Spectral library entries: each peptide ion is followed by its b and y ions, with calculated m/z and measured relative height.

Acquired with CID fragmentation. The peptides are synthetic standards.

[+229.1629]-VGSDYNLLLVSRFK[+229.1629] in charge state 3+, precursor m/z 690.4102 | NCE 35
329.239	6	b(1)+
340.226	1	y(3)++
376.276	16	y(1)+
386.260	5	b(2)+
473.292	4	b(3)+
523.344	25	y(2)+
546.361	12	y(7)++
588.319	54	b(4)+
602.903	8	y(8)++
659.924	9	y(9)++
679.445	3	y(3)+
741.456	100	y(10)++
751.382	8	b(5)+
766.477	12	y(4)+
773.943	24	b(12)++
798.969	8	y(11)++
842.485	12	y(12)++
847.477	13	b(13)++
865.425	46	b(6)+
870.996	85	y(13)++
978.509	31	b(7)+
1091.593	20	b(8)+
1204.798	8	y(8)+
1303.746	3	b(10)+

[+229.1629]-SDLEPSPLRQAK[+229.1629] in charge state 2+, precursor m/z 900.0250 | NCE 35
317.202	3	b(1)+
376.276	9	y(1)+
432.229	29	b(2)+
447.313	4	y(2)+
471.308	1	y(6)++
545.313	5	b(3)+
563.351	44	y(8)++
575.371	5	y(3)+
627.872	3	y(9)++
674.356	46	b(4)+
676.872	3	b(10)++
684.414	100	y(10)++
712.391	4	b(11)++
731.473	3	y(4)+
741.927	8	y(11)++
771.409	3	b(5)+
844.557	3	y(5)+
858.441	6	b(6)+
941.609	5	y(6)+
1028.641	1	y(7)+
1068.578	1	b(8)+
1125.694	55	y(8)+
1224.679	4	b(9)+
1254.737	5	y(9)+
1352.737	2	b(10)+
1367.821	25	y(10)+
1423.774	7	b(11)+
1482.848	3	y(11)+

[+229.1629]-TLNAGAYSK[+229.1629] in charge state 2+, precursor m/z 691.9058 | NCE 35
331.218	46	b(1)+
376.276	42	y(1)+
377.718	4	y(5)++
444.302	39	b(2)+
463.308	53	y(2)+
558.345	78	b(3)+
626.371	58	y(3)+
629.382	64	b(4)+
686.403	15	b(5)+
697.408	13	y(4)+
754.430	100	y(5)+
757.441	47	b(6)+
825.467	63	y(6)+
920.504	41	b(7)+
939.510	90	y(7)+
1007.536	25	b(8)+
1052.594	62	y(8)+

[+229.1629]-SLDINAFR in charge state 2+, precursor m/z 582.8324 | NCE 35
175.119	5	y(1)+
317.202	5	b(1)+
322.187	2	y(2)+
393.224	2	y(3)+
430.286	5	b(2)+
507.267	3	y(4)+
545.313	100	b(3)+
620.352	95	y(5)+
658.397	7	b(4)+
735.378	7	y(6)+
772.440	13	b(5)+
843.477	26	b(6)+
848.462	7	y(7)+
990.546	15	b(7)+

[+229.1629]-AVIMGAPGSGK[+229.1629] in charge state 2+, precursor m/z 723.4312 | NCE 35
301.207	16	b(1)+
337.705	1	y(5)++
376.276	3	y(1)+
400.276	33	b(2)+
401.735	1	y(7)++
433.297	6	y(2)+
513.360	36	b(3)+
520.329	3	y(3)+
577.351	4	y(4)+
644.400	34	b(4)+
674.403	100	y(5)+
701.422	29	b(5)+
745.441	12	y(6)+
772.459	69	b(6)+
802.462	46	y(7)+
869.512	1	b(7)+
926.533	2	b(8)+
933.503	39	y(8)+
1013.565	3	b(9)+
1046.587	30	y(9)+
1070.587	2	b(10)+
1145.655	14	y(10)+

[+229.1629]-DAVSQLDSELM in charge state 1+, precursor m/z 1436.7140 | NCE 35
416.234	7	b(2)+
515.303	18	b(3)+
602.335	12	b(4)+
730.393	34	b(5)+
843.477	32	b(6)+
958.504	100	b(7)+
1045.536	28	b(8)+
1092.524	2	y(10)+
1174.579	93	b(9)+
1287.663	72	b(10)+

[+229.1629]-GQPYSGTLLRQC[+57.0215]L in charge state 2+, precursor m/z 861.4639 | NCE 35
287.192	10	b(1)+
401.734	4	y(6)++
415.250	38	b(2)+
512.303	3	b(3)+
576.292	6	y(4)+
651.872	23	b(10)++
654.342	3	y(11)++
675.366	12	b(4)+
689.376	8	y(5)+
715.901	6	b(11)++
718.372	3	y(12)++
762.398	9	b(5)+
795.917	100	b(12)++
802.460	6	y(6)+
819.420	5	b(6)+
903.508	5	y(7)+
920.468	10	b(7)+
960.530	12	y(8)+
1033.552	15	b(8)+
1047.562	14	y(9)+
1146.636	14	b(9)+
1210.625	6	y(10)+
1302.737	3	b(10)+
1307.678	74	y(11)+
1435.736	4	y(12)+

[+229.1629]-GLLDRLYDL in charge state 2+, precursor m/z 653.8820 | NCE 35
287.192	1	b(1)+
392.748	6	b(5)++
400.276	2	b(2)+
449.290	2	b(6)++
513.360	4	b(3)+
530.821	10	b(7)++
588.335	100	b(8)++
628.387	22	b(4)+
679.377	15	y(5)+
794.404	2	y(6)+
907.488	3	y(7)+
1020.572	2	y(8)+

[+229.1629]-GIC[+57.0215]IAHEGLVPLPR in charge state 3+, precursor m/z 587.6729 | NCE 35
272.172	4	y(2)+
376.245	14	y(7)++
385.256	1	y(3)+
400.276	3	b(2)+
440.766	2	y(8)++
441.247	64	b(6)++
482.309	83	y(4)+
505.768	69	b(7)++
509.296	23	y(9)++
534.279	63	b(8)++
544.814	7	y(10)++
560.306	22	b(3)+
581.377	17	y(5)+
590.821	21	b(9)++
601.356	2	y(11)++
640.355	68	b(10)++
673.390	27	b(4)+
681.372	2	y(12)++
688.882	2	b(11)++
694.461	15	y(6)+
737.914	1	y(13)++
744.428	96	b(5)+
745.424	44	b(12)++
751.482	100	y(7)+
793.950	2	b(13)++
880.525	53	y(8)+
881.486	31	b(6)+
1017.584	10	y(9)+
1088.621	2	y(10)+

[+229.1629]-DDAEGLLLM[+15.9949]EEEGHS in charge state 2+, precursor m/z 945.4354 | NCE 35
300.130	4	y(3)+
345.197	14	b(1)+
429.173	8	y(4)+
460.224	37	b(2)+
530.734	1	y(9)++
531.261	12	b(3)+
558.215	9	y(5)+
587.276	1	y(10)++
660.304	38	b(4)+
680.308	1	y(12)++
687.258	18	y(6)+
715.827	3	y(13)++
717.325	20	b(5)+
773.341	4	y(14)++
830.409	89	b(6)+
834.293	27	y(7)+
892.914	100	b(14)++
1056.578	78	b(8)+
1060.462	19	y(9)+
1173.546	3	y(10)+
1203.613	23	b(9)+
1230.567	16	y(11)+
1332.655	18	b(10)+
1359.610	4	y(12)+
1430.647	18	y(13)+
1461.698	22	b(11)+
1545.674	4	y(14)+
1590.741	27	b(12)+
1647.762	31	b(13)+

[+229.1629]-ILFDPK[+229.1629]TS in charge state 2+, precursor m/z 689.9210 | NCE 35
343.254	10	b(1)+
456.338	8	b(2)+
586.876	6	b(6)++
603.407	6	b(3)+
637.400	7	b(7)++
661.408	100	y(4)+
718.434	89	b(4)+
776.435	5	y(5)+
923.504	7	y(6)+
1036.588	11	y(7)+

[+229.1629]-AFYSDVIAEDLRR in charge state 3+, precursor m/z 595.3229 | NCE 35
175.119	6	y(1)+
222.656	27	y(3)++
280.169	7	y(4)++
301.207	3	b(1)+
331.220	1	y(2)+
344.690	1	y(5)++
380.209	8	y(6)++
436.751	7	y(7)++
444.304	6	y(3)+
448.276	8	b(2)+
486.285	100	y(8)++
543.799	3	y(9)++
559.331	5	y(4)+
587.315	2	y(10)++
611.339	6	b(3)+
668.846	4	y(11)++
688.374	4	y(5)+
698.371	3	b(4)+
742.381	36	y(12)++
759.411	7	y(6)+
805.425	37	b(12)++
813.398	92	b(5)+
872.495	2	y(7)+
912.466	27	b(6)+
1025.551	5	b(7)+
1096.588	1	b(8)+
1225.630	3	b(9)+
1340.657	12	b(10)+

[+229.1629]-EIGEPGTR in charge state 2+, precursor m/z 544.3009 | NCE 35
175.119	5	y(1)+
359.213	18	b(1)+
430.241	100	y(4)+
472.297	10	b(2)+
529.318	13	b(3)+
616.305	8	y(6)+
658.361	90	b(4)+
729.389	14	y(7)+
812.435	4	b(6)+
913.483	5	b(7)+